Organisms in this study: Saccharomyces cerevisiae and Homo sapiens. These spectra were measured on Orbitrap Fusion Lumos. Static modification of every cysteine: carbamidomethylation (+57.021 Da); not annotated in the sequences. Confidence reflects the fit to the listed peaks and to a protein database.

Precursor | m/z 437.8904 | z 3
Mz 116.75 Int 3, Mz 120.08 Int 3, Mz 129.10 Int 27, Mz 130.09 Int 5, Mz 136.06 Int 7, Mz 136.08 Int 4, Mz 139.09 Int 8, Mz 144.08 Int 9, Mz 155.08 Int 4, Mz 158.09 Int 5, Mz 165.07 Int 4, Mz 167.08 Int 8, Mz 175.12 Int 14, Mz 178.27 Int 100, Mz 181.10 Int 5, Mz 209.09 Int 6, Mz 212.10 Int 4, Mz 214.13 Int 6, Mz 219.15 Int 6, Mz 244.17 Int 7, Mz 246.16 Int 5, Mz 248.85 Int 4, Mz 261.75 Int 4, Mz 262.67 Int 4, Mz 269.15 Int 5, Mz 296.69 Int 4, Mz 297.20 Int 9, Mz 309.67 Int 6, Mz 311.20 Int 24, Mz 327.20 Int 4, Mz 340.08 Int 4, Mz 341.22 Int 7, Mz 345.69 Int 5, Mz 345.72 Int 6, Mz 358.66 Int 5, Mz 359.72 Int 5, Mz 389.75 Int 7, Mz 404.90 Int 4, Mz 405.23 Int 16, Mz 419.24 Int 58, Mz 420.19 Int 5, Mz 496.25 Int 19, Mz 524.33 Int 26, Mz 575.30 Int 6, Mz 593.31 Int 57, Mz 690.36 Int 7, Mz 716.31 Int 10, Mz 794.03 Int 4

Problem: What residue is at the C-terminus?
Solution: Arginine (R).

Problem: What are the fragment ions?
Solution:
- 136.08: imm. Y
- 158.09: y1-NH3
- 175.12: y1
- 214.13: b2
- 219.15: b4-H2O^2
- 246.16: y2
- 262.67: b5-H3PO4^2
- 311.20: b6-H3PO4^2
- 345.69: y6^2
- 359.72: b7-H3PO4^2
- 405.23: prec-H3PO4^3
- 496.25: y4
- 524.33: b5-H3PO4
- 575.30: y5-H2O
- 593.31: y5
- 690.36: y6

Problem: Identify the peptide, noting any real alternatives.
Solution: {"GRKIS(+79.97)PPSYAR": 0.99}

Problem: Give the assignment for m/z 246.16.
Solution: That's y2 at m/z 246.16, in other words the last 2 residues (AR), charge 1+.